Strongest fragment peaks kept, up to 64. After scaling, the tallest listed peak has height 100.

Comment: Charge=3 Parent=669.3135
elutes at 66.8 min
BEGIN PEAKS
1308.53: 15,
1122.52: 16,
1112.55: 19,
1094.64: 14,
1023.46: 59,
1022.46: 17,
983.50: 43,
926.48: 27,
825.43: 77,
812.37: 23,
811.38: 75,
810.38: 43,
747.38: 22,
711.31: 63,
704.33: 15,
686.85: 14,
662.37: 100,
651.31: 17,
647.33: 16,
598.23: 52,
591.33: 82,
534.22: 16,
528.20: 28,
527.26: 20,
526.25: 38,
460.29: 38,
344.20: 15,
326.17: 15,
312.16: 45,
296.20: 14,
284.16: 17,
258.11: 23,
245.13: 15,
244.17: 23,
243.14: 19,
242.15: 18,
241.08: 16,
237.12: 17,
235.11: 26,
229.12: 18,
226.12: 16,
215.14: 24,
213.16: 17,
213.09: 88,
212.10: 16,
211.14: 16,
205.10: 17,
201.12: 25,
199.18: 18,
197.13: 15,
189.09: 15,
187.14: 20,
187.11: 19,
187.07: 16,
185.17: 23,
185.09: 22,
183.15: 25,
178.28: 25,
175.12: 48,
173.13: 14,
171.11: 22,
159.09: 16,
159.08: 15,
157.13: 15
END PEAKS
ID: AGEEFGIGDFGTYAMTALR [near certain, 99%]
Formula: C89H132N22O29S; Bond coverage: 10 of 18; Precursor neutral mass: 2004.919 Da; Order not shown by the fragments: A1-E3, E4-F5, G6-I7, G8-F10, T16-L18
Fragment ions:
BEGIN PEAKS
1308.53: 15 [?],
1122.52: 16 [?],
1112.55: 19 [y10-H2O],
1094.64: 14 [?],
1023.46: 59 [?],
1022.46: 17 [?],
983.50: 43 [y9],
926.48: 27 [y8],
825.43: 77 [y7],
812.37: 23 [?],
811.38: 75 [?],
810.38: 43 [?],
747.38: 22 [?],
711.31: 63 [?],
704.33: 15 [b7],
686.85: 14 [?],
662.37: 100 [y6],
651.31: 17 [?],
647.33: 16 [?],
598.23: 52 [?],
591.33: 82 [y5],
534.22: 16 [b5],
528.20: 28 [?],
527.26: 20 [?],
526.25: 38 [?],
460.29: 38 [y4],
344.20: 15 [?],
326.17: 15 [?],
312.16: 45 [?],
296.20: 14 [?],
284.16: 17 [?],
258.11: 23 [b3],
245.13: 15 [?],
244.17: 23 [?],
243.14: 19 [?],
242.15: 18 [?],
241.08: 16 [?],
237.12: 17 [?],
235.11: 26 [?],
229.12: 18 [?],
226.12: 16 [?],
215.14: 24 [?],
213.16: 17 [?],
213.09: 88 [?],
212.10: 16 [?],
211.14: 16 [?],
205.10: 17 [?],
201.12: 25 [?],
199.18: 18 [?],
197.13: 15 [?],
189.09: 15 [?],
187.14: 20 [?],
187.11: 19 [?],
187.07: 16 [?],
185.17: 23 [?],
185.09: 22 [?],
183.15: 25 [?],
178.28: 25 [?],
175.12: 48 [y1],
173.13: 14 [?],
171.11: 22 [?],
159.09: 16 [?],
159.08: 15 [?],
157.13: 15 [?]
END PEAKS

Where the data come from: The sample: organism: Meandrina meandrites; material: coral nubbin (tissue with skeleton). The digestion used trypsin. The peptides were measured on Orbitrap Fusion Lumos.